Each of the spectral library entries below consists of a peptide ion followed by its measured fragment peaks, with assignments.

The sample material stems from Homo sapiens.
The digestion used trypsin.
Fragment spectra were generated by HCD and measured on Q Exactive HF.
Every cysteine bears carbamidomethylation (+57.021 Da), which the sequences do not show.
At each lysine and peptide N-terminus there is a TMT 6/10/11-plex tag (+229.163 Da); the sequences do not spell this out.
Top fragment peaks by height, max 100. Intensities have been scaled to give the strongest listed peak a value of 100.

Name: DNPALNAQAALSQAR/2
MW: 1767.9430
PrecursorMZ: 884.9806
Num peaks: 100
112.09 5 imm R-NH3
116.07 5
138.05 4
141.10 5 internal PA-CO
158.09 13 y1-NH3
159.09 7
169.10 7 internal PA
173.15 15
175.12 35 y1
176.16 5
186.09 4 internal NA
186.15 14
188.16 8
200.10 7 internal AQ
208.29 6
212.10 6 internal NP
216.10 8 internal SQ
228.13 6 internal LN
229.13 8 y2-NH3
230.17 100 cleaved tag
230.18 11
246.16 8 y2
247.20 9
248.18 8
249.09 4
271.14 8 internal AQA
273.21 27
283.14 5 internal NPA
287.13 5 internal SQA
314.15 6 internal NAQ
314.17 6
316.22 7
340.16 6
344.21 27
345.20 84 b1
370.71 9
376.28 18
396.22 6 internal NPAL
414.22 11 y8-NH3²⁺
427.73 9
431.24 42 a2
439.19 5
442.21 14 b2-NH3
444.22 6 y4-NH3
459.24 67 b2
461.25 11 y4
463.25 18
463.29 10
467.26 5 internal PALNA
491.28 9
505.32 11
548.30 5
552.28 4
556.29 28 b3
562.80 13
574.33 6 y5
599.34 26 a4
610.30 7 b4-NH3
627.33 62 b4
634.36 8
645.37 14 y6
662.35 4
712.42 12 a5
716.40 17 y7
740.41 35 b5
776.39 8
820.44 8
826.46 5 y8-H2O
827.43 5 y8-NH3
844.46 13 y8
849.44 5
854.46 30 b6
875.98 4 precursor-H2O²⁺
876.47 11 precursor-NH3²⁺
877.43 7
915.50 23 y9
925.49 18 b7
942.52 5
948.47 8
1012.52 9 y10-NH3
1029.54 37 y10
1040.51 4
1053.55 14 b8
1107.56 8 b9-NH3
1124.59 11 b9
1142.63 27 y11
1195.63 9 b10
1213.67 14 y12
1292.71 5 y13-H2O
1293.69 6 y13-NH3
1310.72 58 y13
1407.74 8 y14-NH3
1424.76 39 y14
1539.79 8
1596.81 5
1597.81 7
1610.82 11
1611.83 16
1613.83 9
1614.83 32
Confidence: firm, 99%

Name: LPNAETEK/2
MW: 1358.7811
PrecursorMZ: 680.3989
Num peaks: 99
110.07 1
110.07 17
112.09 1
115.09 2
120.08 3
136.08 3
155.08 1
158.09 2
159.14 1
167.08 2
167.10 1
173.15 7
175.12 6
175.16 3
176.16 5
176.17 3
184.11 2
185.13 6
186.09 1
186.15 6
188.16 4
188.17 2
212.10 6
218.15 1
226.16 1
229.17 3
229.17 1
229.19 2
230.17 100 cleaved tag
230.18 20
233.13 1
247.20 1
273.21 4
273.22 1
283.14 5 internal PNA
287.19 2
301.21 1
304.37 2
313.24 1
314.17 7
314.26 1
315.26 27 a1
317.20 1
318.12 1
336.13 1
343.25 25 b1
345.20 5
367.16 1
375.20 3
376.28 17 y1
384.30 4
412.18 3 internal PNAE
426.20 2
433.30 1
454.26 2
455.33 1
482.26 3
487.31 1 y2-H2O
495.22 1
505.32 5 y2
513.23 1 internal PNAET
516.24 1
516.27 1
532.38 1
544.29 1
554.35 2 b3
606.37 11 y3
625.39 1 b4
635.34 3
642.27 1 internal PNAETE
662.31 2
698.37 1
714.40 1
717.40 2 y4-H2O
724.38 2
735.41 4 y4
742.39 2
753.50 1
754.43 2 b5
806.45 5 y5
847.43 1
859.41 1
862.42 1
863.42 2
903.46 1 y6-NH3
908.50 2
920.49 4 y6
922.43 1
931.45 1
984.52 1 b7
999.53 1 y7-H2O
1000.52 2 y7-NH3
1016.54 1
1017.54 25 y7
1137.58 2
1201.66 2
1202.57 2
1202.66 3
1205.67 3
Confidence: firm, 99%

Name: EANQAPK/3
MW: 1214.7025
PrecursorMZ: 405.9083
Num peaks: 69
110.06 1
115.05 11
118.33 1
132.08 2
136.04 2
155.08 2
173.15 2
175.12 1
175.16 1
176.16 2
184.07 1
186.09 3 internal AN
188.16 3
192.63 13
198.09 1
206.62 2
209.07 1
209.07 2
226.08 10
229.17 2
230.17 44 cleaved tag
237.17 12 y2²⁺
241.13 2
248.18 2
250.14 3
252.10 1
263.64 3
264.14 1
272.65 7
282.65 2
313.24 1
315.20 2
316.20 1
318.21 1
319.21 1
330.27 1
331.22 9 a1
331.25 1
336.68 1
341.20 5
358.21 1
359.21 44 b1
359.25 2 y1-NH3
375.27 1
376.28 45 y1
384.24 5
386.26 2
402.25 9 a2
412.24 22 b2-H2O
429.25 2
429.27 2
430.25 54 b2
447.28 4
455.32 2 y2-H2O
472.32 3
473.33 100 y2
499.27 4
516.30 14 a3
526.28 2 b3-H2O
527.27 3 b3-NH3
543.29 2
544.29 60 b3
544.36 2 y3
560.32 2
561.32 30
628.36 1
644.36 15 a4
655.32 5 b4-NH3
672.35 21 b4
Confidence: firm, 99%

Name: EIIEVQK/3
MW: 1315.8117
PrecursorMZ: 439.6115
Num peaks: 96
110.07 1
117.10 2
118.07 1
120.08 4
136.08 2
138.09 1
145.06 1
155.12 1
157.10 1
157.13 3
173.15 4
175.12 1
175.16 2
176.16 2
183.11 9
186.15 2
187.14 1
188.16 3
188.64 1 y1²⁺
197.13 1
199.07 1
201.12 4
211.11 2
215.14 1
222.65 2
228.13 1 internal VQ
229.17 2
230.17 48 cleaved tag
230.18 4
243.67 9
244.16 7 y2-NH3²⁺
248.18 2
301.24 4
313.24 1
315.26 1
328.24 1
329.24 10
330.21 1
330.27 1
331.22 16 a1
331.25 3
343.25 2
358.21 2 y4-NH3²⁺
359.21 78 b1
359.25 2 y1-NH3
375.27 3
376.24 1
376.28 71 y1
384.30 3
386.26 1
414.33 2
432.29 2
433.30 12
441.32 1
442.32 9
444.30 27 a2
471.29 3 y6-NH3²⁺
471.31 3
472.30 100 b2
486.32 7 y2-H2O
487.31 28 y2-NH3
489.36 1
491.30 3
501.36 1
503.33 1
504.33 46 y2
511.34 5
513.34 1
528.35 1
529.35 8
530.31 2
531.30 1
547.32 2
548.32 10
557.39 10 a3
568.37 2
573.35 1
584.38 1
584.40 1
585.38 48 b3
603.40 10 y3
604.38 2
612.39 1
623.29 1
630.40 5
640.39 2
657.39 1
658.40 7
670.43 2
686.43 10 a4
697.41 1
705.43 1
713.42 2
714.42 45 b4
732.44 2 y4
767.49 2
Confidence: firm, 99%

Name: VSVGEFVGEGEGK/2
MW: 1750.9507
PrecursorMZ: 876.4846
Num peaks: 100
110.07 7
112.09 2
115.09 2
120.08 4 imm F
136.08 4
138.05 4
158.09 7
173.15 6
175.12 13
175.16 4
176.16 7
185.13 2
186.15 5
187.07 3
188.16 9
201.12 3
229.17 3
230.17 100 cleaved tag
230.18 3
232.14 2
241.13 3
243.13 2
258.16 3
287.19 4
301.24 19 a1
303.22 5
313.21 2
328.16 3
329.24 24 b1
331.22 17
334.14 3 internal GEF
345.19 47
359.21 2
376.28 16 y1
386.26 3
388.28 5 a2
398.26 3 b2-H2O
402.29 4
409.19 5
414.21 2
416.27 30 b2
430.29 11
433.30 21 y2
442.20 2
443.19 3
460.21 8
487.34 8 a3
497.33 3 b3-H2O
515.34 10 b3
530.35 3
558.35 12
562.34 3 y3
572.36 9 b4
573.30 20
617.38 2
619.36 20 y4
627.37 3
633.32 2
645.38 12
673.41 8 a5
701.40 25 b5
730.46 2
740.45 2
748.40 4 y5
758.46 7
801.41 2
805.42 23 y6
820.48 7 a6
844.46 11
848.47 18 b6
859.51 3
887.50 17
904.49 9 y7
919.54 3 a7
930.45 2
934.49 2
947.54 6 b7
1000.59 4
1004.56 4 b8
1051.56 7 y8
1105.61 2 a9
1115.61 13
1130.57 3
1133.60 3 b9
1180.60 2 y9
1237.63 9 y10
1241.60 2
1319.67 2 b11
1336.69 3 y11
1343.73 4
1357.69 2
1423.73 6 y12
1458.75 2
1529.78 2
1530.78 4
1532.79 3
1593.83 4
1594.83 5
1596.84 3
1597.84 4
Confidence: firm, 99%